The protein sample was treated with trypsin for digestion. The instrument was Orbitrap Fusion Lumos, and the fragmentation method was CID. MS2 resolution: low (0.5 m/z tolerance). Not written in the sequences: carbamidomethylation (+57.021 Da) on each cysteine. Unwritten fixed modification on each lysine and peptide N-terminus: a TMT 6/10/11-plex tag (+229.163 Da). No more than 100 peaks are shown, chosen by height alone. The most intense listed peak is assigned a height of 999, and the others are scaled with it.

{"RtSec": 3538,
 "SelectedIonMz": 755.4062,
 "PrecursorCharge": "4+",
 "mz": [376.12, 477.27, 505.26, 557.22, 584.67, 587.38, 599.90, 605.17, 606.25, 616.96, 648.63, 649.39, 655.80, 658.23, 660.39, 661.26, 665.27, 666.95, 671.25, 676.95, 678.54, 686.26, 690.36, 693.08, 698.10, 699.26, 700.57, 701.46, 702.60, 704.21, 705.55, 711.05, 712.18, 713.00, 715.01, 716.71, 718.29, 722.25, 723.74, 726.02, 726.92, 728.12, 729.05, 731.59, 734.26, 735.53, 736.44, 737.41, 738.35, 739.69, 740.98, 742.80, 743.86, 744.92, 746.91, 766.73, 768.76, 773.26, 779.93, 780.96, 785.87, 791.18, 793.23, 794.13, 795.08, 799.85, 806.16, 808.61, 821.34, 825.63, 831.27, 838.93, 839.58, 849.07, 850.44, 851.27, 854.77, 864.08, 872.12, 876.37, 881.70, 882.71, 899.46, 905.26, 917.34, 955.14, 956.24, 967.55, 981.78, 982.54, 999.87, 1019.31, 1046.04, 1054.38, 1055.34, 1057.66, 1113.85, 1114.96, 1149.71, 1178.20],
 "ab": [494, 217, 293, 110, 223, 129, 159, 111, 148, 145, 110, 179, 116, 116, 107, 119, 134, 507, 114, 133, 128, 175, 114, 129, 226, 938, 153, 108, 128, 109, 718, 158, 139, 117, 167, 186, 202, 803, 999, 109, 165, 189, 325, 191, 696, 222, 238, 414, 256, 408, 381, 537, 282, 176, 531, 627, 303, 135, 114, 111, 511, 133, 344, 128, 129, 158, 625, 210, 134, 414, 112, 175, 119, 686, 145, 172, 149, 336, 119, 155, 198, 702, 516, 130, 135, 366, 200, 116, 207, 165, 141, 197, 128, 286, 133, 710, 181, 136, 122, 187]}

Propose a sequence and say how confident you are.
KPEQLLEVDSQANSDLAGCEK
Conf.: near certain

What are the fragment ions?
722.25 y4, 899.46 b12++, 376.12 y1, 793.23 y5, 505.26 y2, 665.27 y3, 587.38 b1, 794.13 y5 M+1

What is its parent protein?
LIM zinc-binding domain-containing protein (A0A4X1TGH1), residues 507 to 527; number of other genes with the same peptide: 35.

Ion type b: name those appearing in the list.
b1 and b12.